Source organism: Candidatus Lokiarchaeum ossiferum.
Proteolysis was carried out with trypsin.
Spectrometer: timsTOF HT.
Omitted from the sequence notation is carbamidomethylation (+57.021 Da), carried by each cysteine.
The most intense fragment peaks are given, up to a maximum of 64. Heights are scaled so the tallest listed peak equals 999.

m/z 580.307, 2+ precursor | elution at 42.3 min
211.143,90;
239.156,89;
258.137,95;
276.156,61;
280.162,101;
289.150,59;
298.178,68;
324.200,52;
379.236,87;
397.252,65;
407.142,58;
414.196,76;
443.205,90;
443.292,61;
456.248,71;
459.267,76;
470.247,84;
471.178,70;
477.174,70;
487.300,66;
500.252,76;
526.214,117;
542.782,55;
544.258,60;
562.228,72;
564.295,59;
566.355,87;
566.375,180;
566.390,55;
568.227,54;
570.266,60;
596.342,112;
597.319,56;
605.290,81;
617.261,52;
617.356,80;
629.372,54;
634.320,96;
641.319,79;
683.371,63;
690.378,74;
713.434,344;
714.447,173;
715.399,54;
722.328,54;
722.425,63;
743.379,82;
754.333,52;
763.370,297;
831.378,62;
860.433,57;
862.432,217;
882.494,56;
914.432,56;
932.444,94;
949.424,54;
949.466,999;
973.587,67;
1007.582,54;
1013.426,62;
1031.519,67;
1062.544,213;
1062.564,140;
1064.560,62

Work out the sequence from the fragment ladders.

The precursor ion (m/z 580.307, charge 2+) has a neutral mass of 1158.599 Da.

Take water plus a proton (19.018) as the start and read the y series from the C-terminus:
y? 634.320: +615.302 = residues left unassigned
y? 763.370: +129.050 = E
y? 862.432: +99.062 = V
y? 949.466: +87.034 = S
y? 1062.544: +113.078 = L/I
Interval from the last y ion to the full peptide (MH+): 97.06 = P

Starting from a proton (1.007), the b series reads from the N-terminus:
b2 211.143: +210.136 = a gap, perhaps L/I + P
b3 298.178: +87.035 = S
b4 397.252: +99.074 = V
b6 641.319: +244.067 = a gap, perhaps D + E
Remainder from the last b ion to MH+ minus water: 500.28 = residues left unassigned

Joining the ladders at b 641.319 and y 634.320: 115.02 = D

Result: PLSVED<500.28>, incomplete where a mass is shown. L is written for L/I.

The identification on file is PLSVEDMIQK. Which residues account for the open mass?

The gap of 500.28 is MIQK, calculated 500.278.
The peptide's calculated mass is 1158.595 Da.

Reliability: very high
Peak annotations: [(211.143, "b2+"), (280.162, "b3-H2O+"), (298.178, "b3+"), (379.236, "b4-H2O+"), (397.252, "b4+"), (634.320, "y5+"), (641.319, "b6+"), (754.333, "b7-H2O+"), (763.370, "y6+"), (862.432, "y7+"), (932.444, "y8-NH3+"), (949.466, "y8+"), (1062.544, "y9+")]